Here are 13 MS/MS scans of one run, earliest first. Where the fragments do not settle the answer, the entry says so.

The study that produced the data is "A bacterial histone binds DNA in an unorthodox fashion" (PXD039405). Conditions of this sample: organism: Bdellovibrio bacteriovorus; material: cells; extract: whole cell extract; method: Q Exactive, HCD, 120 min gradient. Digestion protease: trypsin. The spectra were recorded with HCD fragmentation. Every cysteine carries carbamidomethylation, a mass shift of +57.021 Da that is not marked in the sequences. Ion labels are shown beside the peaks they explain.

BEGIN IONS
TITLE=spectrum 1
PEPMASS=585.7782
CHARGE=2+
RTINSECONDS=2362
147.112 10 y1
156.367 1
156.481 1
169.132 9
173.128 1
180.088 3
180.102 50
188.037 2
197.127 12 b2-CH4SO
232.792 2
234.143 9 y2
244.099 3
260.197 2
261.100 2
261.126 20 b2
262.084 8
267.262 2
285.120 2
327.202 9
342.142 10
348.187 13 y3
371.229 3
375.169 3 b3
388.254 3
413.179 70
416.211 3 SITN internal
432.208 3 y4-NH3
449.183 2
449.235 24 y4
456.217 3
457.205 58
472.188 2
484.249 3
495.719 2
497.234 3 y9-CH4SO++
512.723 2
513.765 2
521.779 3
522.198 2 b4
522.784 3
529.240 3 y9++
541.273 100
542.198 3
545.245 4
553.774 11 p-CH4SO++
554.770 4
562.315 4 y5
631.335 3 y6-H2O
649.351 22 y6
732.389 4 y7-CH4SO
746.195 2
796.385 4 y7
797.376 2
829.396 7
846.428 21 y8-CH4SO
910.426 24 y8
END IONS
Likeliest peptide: LM[+15.9949]NM[+15.9949]SITNSK 0.99
PTMs: oxidation on M2 and oxidation on M4 | Precursor error: -0.2 ppm

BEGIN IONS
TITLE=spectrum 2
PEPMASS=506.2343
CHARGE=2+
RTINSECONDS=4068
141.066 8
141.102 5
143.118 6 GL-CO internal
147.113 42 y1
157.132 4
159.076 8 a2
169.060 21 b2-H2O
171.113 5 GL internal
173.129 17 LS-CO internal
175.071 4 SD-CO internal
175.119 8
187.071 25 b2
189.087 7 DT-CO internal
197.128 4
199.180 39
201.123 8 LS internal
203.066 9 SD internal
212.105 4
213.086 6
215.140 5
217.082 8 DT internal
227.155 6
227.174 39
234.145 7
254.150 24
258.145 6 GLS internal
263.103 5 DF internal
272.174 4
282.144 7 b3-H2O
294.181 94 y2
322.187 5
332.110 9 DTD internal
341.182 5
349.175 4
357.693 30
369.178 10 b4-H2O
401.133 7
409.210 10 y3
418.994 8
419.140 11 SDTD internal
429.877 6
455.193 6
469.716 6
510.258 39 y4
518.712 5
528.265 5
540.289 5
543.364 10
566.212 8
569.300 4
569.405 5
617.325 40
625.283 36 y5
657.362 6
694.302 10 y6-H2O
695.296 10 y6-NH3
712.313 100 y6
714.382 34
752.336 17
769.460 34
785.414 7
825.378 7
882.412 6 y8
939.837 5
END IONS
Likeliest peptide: EGLSDTDFK 0.99
PTMs: none | Precursor error: -1.6 ppm

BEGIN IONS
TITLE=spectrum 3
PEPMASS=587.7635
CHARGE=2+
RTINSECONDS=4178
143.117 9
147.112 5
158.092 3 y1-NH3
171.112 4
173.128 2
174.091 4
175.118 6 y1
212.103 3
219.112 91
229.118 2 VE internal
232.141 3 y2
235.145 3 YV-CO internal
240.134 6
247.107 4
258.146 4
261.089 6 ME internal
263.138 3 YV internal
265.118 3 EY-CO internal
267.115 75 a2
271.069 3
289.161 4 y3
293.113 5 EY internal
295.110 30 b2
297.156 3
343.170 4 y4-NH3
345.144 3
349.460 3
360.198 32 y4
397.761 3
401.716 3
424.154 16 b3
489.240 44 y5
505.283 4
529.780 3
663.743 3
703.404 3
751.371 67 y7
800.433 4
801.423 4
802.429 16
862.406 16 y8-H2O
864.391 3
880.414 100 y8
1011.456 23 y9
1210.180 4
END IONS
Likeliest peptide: YMEYVEAGGR 0.99
PTMs: none | Precursor error: -0.0 ppm

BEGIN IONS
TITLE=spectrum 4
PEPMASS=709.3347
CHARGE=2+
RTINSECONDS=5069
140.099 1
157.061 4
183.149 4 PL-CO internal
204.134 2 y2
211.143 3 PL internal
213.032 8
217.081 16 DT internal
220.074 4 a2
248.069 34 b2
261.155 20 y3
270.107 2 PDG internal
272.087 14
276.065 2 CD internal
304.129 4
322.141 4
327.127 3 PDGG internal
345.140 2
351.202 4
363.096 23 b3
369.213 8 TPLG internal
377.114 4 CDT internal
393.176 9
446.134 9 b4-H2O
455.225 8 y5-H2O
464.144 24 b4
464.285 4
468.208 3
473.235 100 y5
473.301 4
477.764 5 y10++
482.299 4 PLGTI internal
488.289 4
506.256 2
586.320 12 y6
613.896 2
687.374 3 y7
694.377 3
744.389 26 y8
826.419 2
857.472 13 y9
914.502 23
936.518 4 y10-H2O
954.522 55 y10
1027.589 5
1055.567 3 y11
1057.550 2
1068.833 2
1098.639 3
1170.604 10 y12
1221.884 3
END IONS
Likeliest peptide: SCDTPLGTIPDGGK 0.99
PTMs: only the fixed ones | Precursor error: -0.5 ppm

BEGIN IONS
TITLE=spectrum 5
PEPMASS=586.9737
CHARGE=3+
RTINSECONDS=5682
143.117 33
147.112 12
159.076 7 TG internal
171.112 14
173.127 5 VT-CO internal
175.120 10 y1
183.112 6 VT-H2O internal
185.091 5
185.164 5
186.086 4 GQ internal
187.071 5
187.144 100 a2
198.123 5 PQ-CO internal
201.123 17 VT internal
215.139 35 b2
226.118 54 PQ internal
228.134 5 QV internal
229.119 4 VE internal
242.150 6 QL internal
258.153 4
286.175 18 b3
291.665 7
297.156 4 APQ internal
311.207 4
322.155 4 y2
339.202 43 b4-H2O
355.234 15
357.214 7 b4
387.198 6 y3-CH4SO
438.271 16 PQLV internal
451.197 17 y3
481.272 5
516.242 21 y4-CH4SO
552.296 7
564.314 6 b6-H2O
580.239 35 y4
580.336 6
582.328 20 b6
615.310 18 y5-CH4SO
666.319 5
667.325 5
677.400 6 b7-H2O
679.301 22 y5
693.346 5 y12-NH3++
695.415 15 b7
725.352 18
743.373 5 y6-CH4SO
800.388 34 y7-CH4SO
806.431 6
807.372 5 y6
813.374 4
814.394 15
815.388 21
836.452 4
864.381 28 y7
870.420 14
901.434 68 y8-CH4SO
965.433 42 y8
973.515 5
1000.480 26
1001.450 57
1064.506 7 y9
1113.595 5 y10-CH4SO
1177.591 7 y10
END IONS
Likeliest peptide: TLAAPQLVTGQVEEM[+15.9949]R 0.99
PTMs: oxidation on M15 | Precursor error: +0.6 ppm

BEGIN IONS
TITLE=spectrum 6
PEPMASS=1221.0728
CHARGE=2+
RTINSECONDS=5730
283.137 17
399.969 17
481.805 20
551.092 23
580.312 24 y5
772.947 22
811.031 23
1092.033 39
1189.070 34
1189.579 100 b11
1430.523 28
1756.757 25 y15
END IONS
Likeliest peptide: GLTNVTVGYHM[+15.9949]SPEMEVYGNVK 0.45; alternatively GLTNVTVGYHMSPEM[+15.9949]EVYGNVK 0.15
Localization is not certain.

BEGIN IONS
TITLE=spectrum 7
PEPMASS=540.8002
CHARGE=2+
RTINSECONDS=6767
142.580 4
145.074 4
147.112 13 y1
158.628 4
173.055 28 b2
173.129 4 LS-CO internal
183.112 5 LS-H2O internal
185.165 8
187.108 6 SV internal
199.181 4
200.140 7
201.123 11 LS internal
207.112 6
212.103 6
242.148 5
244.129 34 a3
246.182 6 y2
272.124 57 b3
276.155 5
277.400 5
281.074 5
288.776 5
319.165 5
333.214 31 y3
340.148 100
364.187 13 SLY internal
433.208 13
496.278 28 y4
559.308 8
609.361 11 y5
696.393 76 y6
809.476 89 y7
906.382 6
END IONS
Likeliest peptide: DGVLSLYSVK 0.99
PTMs: none | Precursor error: -0.4 ppm

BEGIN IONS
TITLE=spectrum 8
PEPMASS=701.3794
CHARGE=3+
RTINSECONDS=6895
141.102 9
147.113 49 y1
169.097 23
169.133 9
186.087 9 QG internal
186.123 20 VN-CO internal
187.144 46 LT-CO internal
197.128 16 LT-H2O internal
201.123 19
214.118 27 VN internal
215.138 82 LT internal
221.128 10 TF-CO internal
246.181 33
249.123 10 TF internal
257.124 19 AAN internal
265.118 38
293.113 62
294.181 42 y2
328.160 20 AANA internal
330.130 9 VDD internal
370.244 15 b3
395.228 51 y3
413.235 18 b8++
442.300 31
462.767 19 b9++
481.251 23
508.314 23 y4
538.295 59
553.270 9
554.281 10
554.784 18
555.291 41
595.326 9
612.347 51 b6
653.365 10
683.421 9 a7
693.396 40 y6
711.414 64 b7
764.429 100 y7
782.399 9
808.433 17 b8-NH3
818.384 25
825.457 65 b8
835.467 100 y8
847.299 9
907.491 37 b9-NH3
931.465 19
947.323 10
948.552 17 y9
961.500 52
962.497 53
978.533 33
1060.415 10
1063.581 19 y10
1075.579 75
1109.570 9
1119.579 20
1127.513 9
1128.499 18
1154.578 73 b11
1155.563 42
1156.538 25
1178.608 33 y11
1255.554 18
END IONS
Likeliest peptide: KLQGGQVNVDDLAANALTFK 0.99
PTMs: none | Precursor error: -0.2 ppm

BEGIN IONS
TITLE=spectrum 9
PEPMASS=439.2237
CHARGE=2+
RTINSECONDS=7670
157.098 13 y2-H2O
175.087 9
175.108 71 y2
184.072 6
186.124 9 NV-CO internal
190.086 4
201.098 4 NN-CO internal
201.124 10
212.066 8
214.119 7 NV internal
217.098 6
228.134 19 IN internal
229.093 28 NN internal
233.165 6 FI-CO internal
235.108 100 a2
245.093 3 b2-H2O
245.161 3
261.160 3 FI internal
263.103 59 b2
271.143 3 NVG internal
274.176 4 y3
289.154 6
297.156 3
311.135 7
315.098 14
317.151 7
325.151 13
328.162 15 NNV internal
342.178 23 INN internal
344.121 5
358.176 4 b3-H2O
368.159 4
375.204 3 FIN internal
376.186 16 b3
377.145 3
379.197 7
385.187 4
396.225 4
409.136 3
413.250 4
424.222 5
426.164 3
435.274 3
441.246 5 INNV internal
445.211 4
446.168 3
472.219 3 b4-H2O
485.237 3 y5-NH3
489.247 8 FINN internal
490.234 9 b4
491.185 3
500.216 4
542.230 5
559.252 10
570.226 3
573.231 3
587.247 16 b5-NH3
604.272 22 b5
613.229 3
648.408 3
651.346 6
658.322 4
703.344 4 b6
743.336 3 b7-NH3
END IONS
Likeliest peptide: DFINNVGV 0.99
PTMs: none | Precursor error: -1.5 ppm

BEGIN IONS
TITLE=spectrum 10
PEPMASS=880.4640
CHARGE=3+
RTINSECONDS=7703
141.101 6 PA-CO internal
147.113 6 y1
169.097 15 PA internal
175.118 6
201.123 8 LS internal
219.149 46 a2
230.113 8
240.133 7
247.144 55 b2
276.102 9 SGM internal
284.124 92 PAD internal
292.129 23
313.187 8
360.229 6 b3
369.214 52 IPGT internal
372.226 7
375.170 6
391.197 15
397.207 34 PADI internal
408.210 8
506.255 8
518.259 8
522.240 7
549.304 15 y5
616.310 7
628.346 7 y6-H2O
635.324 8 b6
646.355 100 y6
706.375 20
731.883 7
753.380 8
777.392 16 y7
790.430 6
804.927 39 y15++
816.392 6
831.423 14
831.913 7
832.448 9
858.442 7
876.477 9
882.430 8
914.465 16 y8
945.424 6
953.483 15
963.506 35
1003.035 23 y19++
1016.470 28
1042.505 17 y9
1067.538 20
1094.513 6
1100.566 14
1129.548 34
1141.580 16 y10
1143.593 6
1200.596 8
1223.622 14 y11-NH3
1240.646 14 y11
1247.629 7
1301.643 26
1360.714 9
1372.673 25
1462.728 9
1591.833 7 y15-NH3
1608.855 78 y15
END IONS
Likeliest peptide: VFLSGMPADIPGTLVVQHMPPGFTK 0.99
PTMs: none | Precursor error: +1.9 ppm

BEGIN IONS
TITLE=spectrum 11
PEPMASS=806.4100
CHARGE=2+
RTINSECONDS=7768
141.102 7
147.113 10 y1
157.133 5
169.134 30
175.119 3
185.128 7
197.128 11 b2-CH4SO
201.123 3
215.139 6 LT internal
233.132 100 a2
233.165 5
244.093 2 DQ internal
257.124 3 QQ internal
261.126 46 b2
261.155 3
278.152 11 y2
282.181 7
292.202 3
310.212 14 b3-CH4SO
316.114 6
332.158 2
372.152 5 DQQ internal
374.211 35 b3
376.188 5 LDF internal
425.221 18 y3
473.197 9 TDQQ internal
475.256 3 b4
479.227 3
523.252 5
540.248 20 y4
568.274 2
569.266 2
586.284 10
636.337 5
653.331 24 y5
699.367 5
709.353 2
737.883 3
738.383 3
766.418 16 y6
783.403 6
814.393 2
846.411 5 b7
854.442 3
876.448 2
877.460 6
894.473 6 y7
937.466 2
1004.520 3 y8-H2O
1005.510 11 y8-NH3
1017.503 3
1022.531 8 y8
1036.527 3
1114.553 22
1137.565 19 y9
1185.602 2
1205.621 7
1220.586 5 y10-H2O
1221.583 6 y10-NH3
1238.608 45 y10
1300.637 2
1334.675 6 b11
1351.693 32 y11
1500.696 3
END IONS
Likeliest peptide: M[+15.9949]ILTDQQILDFMK 0.99
PTMs: oxidation on M1 | Precursor error: +0.4 ppm
Probably mixed in: IAEDAPYAFLFNDK, 2+, precursor 807.40. Ions: 185.128 [b2], 523.252 [y4], 636.337 [y5], 783.403 [y6], 854.442 [y7], 1017.503 [y8], 1114.553 [y9], 1500.696 [y13]

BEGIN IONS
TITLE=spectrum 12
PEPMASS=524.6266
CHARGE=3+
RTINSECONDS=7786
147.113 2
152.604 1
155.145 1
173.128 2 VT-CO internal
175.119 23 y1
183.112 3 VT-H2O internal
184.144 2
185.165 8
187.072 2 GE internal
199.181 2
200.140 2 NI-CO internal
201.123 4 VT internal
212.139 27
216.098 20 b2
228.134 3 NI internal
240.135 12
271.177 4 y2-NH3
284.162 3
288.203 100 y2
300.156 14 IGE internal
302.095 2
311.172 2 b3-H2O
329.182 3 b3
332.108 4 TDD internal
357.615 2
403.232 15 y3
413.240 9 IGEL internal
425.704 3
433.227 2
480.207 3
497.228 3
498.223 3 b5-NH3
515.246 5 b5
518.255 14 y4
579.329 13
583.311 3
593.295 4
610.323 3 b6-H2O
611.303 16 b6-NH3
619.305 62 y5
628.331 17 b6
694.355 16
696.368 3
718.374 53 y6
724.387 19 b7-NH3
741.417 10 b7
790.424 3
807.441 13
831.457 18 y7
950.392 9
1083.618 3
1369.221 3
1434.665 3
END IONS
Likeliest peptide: TNIGELLIVTDDIR 0.99
PTMs: none | Precursor error: +0.8 ppm

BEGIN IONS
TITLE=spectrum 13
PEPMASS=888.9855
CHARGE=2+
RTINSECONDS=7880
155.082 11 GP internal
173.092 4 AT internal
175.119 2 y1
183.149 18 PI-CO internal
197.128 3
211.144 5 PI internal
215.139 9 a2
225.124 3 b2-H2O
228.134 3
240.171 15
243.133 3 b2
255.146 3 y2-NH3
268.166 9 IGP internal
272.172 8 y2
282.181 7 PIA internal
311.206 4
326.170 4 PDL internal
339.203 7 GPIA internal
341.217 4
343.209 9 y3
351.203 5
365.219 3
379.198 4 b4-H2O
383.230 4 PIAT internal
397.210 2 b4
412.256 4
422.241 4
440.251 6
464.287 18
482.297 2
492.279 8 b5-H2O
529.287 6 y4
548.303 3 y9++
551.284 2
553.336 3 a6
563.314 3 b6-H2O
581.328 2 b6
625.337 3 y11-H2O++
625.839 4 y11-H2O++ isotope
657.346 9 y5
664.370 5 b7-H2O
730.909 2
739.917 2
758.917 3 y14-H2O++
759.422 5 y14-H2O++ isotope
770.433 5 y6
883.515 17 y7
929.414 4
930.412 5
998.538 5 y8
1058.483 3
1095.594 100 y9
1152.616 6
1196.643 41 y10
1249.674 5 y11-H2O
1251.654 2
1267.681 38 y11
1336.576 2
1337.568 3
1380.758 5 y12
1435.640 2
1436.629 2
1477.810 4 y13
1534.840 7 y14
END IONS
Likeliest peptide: EIGPIATPDLIQWAPR 0.99
PTMs: none | Precursor error: -0.3 ppm